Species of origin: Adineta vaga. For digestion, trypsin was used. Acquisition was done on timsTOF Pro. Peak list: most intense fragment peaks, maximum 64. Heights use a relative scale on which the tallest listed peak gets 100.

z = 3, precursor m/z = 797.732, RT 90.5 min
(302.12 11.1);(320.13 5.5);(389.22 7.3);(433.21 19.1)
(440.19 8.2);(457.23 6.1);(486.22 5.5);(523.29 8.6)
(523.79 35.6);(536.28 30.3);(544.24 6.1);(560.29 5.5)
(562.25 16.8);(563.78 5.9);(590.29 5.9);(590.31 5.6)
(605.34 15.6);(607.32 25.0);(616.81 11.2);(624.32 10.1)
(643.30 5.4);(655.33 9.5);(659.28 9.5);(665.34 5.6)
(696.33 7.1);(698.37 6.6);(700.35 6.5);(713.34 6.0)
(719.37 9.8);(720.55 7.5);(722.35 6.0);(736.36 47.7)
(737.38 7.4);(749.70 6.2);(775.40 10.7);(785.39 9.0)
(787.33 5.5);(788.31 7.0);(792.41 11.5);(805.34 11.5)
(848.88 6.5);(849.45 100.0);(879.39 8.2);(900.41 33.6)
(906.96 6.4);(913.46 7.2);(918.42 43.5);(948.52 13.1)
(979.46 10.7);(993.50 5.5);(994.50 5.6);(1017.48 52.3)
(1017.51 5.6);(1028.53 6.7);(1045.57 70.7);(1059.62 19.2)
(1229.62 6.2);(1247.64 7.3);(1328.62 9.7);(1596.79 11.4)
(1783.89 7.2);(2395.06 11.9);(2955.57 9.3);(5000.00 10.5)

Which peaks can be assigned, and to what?
- 389.22: y4
- 536.28: y5 +F
- 607.32: y6 +A
- 736.36: y7 +E
- 849.45: y8 +L
- 948.52: y9 +V
- 1045.57: y10 +P
- 523.29: y10^2
- 737.38: y14^2
- 320.13: b3 +SMT
- 433.21: b4 +L
- 562.25: b5 +E
- 805.34: b7 +DQ
- 918.42: b8 +I
- 1017.48: b9 +V
- 590.29: y6-17
- 1028.53: y10-17
- 1229.62: y12-17
- 906.96: y17-17^2
- 302.12: b3-18
- 544.24: b5-18
- 659.28: b6-18
- 787.33: b7-18
- 788.31: b7-17
- 900.41: b8-18
- 1328.62: b12-18
- 486.22: internal-LEDQ

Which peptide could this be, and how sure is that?
SMTLEDQIVQSNPVLEAFGNAK - 0.99

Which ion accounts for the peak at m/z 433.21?
The identity of the m/z 433.21 peak is b4: the first 4 residues (SMTL), charge 1+.